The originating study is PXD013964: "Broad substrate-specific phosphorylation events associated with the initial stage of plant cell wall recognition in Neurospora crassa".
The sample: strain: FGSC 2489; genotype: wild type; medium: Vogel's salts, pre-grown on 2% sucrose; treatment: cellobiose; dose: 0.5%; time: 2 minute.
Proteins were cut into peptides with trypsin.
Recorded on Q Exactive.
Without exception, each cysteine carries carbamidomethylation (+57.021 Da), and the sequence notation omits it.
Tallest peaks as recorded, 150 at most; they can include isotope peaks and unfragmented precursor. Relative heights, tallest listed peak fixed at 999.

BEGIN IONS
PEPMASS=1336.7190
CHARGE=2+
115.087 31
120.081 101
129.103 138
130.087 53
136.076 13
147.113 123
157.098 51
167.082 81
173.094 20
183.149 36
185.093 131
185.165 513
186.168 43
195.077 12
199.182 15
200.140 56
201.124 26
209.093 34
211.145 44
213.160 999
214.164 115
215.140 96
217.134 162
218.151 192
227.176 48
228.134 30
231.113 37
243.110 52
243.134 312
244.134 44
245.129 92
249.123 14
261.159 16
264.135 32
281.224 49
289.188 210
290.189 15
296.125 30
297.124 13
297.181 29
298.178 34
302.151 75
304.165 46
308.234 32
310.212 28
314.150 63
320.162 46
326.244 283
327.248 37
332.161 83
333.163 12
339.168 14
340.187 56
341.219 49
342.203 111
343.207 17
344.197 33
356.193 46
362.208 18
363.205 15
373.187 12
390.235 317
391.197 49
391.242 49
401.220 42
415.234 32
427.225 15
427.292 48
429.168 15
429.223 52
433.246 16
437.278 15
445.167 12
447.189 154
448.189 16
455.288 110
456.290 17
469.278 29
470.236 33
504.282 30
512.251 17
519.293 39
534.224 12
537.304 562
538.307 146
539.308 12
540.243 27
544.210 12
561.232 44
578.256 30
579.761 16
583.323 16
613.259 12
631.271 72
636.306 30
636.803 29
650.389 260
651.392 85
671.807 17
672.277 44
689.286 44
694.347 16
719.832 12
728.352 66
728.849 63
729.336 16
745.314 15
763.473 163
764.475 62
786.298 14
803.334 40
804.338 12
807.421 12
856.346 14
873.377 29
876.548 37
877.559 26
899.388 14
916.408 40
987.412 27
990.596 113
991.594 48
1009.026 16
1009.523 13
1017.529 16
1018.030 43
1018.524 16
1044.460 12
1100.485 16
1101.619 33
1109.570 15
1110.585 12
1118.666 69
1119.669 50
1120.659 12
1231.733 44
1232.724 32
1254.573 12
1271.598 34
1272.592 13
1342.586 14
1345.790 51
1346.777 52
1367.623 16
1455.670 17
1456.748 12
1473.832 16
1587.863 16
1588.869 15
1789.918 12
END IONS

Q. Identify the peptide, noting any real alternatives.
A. IVLEPSPFSDNQNLQNLLIFTAAK
Conf.: near certain, 99%
Close rivals: none

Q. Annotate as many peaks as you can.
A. 213.160 (b(2)), 537.304 (y(5)), 185.165 (a(2)), 390.235 (y(4)), 243.134 (internal LE), 326.244 (b(3)), 650.389 (y(6)), 289.188 (y(3)), 218.151 (y(2)), 763.473 (y(7)), 217.134 (internal PF-CO), 447.189 (internal PFSD), 538.307 (y(5)+i), 129.103 (y(1)-H2O), 185.093 (internal PS), 147.113 (y(1)), 214.164 (b(2)+i), 990.596 (y(9)), 342.203 (internal VLE), 455.288 (b(4)), 120.081 (Imm-F), 215.140 (internal LE-CO), 245.129 (internal PF), 651.392 (y(6)+i), 332.161 (internal SPF), 167.082 (internal PS-H2O), 302.151 (internal FTA-H2O), 631.271 (internal PSPFSD), 1118.666 (y(10)), 314.150 (internal SPF-H2O), 764.475 (y(7)+i), 200.140 (y(2)-H2O), 340.187 (internal LEP), 130.087 (y(1)-NH3), 243.110 (internal NQ), 1345.790 (y(12)), 157.098 (internal PS-CO), 1119.669 (y(10)+i), 391.242 (y(4)+i), 341.219 (internal NLL), 391.197 (internal FTAA), 427.292 (a(4)), 227.176 (internal LL), 991.594 (y(9)+i), 356.193 (internal QNL), 320.162 (internal FTA), 1231.733 (y(11)), 689.286 (internal PFSDNQ), 561.232 (internal PFSDN), 186.168 (a(2)+i), 519.293 (y(5)-H2O), 327.248 (b(3)+i), 876.548 (y(8)), 231.113 (internal FT-H2O), 344.197 (internal IFT-H2O), 470.236 (internal NQNL), 1101.619 (y(10)-NH3), 308.234 (b(3)-H2O), 228.134 (internal NL), 469.278 (internal LQNL), 201.124 (y(2)-NH3), 877.559 (y(8)+i), 173.094 (internal TA), 362.208 (internal IFT), 456.290 (b(4)+i), 343.207 (internal VLE+i), 1009.026 (y(18)-NH3^2), 1017.529 (y(18)^2), 448.189 (internal PFSD+i), 1473.832 (y(13)), 261.159 (internal IF), 433.246 (internal IFTA), 1587.863 (y(14)), 1588.869 (y(14)+i), 290.189 (y(3)+i), 199.182 (internal LL-CO), 1109.570 (y(20)^2), 437.278 (b(4)-H2O), 249.123 (internal FT), 1009.523 (y(18)-NH3^2+i), 445.167 (internal SDNQ), 1789.918 (y(16)), 333.163 (internal SPF+i), 539.308 (y(5)+2i)

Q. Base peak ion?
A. The peak at m/z 213.160 is assigned to b(2), which represents the first 2 residues (IV), charge 1+.

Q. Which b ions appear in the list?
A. b2, b3 and b4.